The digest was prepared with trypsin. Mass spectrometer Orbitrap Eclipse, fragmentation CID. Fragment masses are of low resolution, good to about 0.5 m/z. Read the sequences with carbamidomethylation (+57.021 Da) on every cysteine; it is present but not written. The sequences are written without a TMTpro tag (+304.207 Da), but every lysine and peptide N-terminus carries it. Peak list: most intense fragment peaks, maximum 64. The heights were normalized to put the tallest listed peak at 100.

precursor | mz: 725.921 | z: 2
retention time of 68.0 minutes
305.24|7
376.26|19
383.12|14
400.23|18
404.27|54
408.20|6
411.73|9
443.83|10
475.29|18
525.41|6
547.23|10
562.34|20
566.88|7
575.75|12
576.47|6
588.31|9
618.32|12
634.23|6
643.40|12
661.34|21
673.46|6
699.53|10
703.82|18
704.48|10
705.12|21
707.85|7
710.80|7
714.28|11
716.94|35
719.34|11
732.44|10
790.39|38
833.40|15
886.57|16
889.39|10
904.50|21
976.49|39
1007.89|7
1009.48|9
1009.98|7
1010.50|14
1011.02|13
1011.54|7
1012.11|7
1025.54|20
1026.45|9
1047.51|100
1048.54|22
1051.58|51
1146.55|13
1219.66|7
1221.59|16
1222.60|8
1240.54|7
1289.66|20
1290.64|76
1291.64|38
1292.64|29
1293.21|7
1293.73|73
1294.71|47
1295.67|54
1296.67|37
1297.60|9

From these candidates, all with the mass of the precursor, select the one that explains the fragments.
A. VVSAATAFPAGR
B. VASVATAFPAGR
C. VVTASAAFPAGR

B = VASVATAFPAGR. Counting the matched b and y ions gives 13 for A, 17 for B and 9 for C.

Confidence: near certain
Fragment annotation: {"a1": 376.26, "y4-NH3": 383.12, "y4": 400.23, "b1": 404.27, "b2": 475.29, "y5": 547.23, "b3": 562.34, "y6": 618.32, "b4-H2O": 643.40, "b4": 661.34, "a5": 704.48, "parent-H2O(2+)": 716.94, "y7": 719.34, "b5": 732.44, "y8": 790.39, "b6": 833.40, "b7-H2O": 886.57, "y9": 889.39, "b7": 904.50, "y10": 976.49, "y11": 1047.51, "y11+i": 1048.54, "b8": 1051.58, "b10": 1219.66}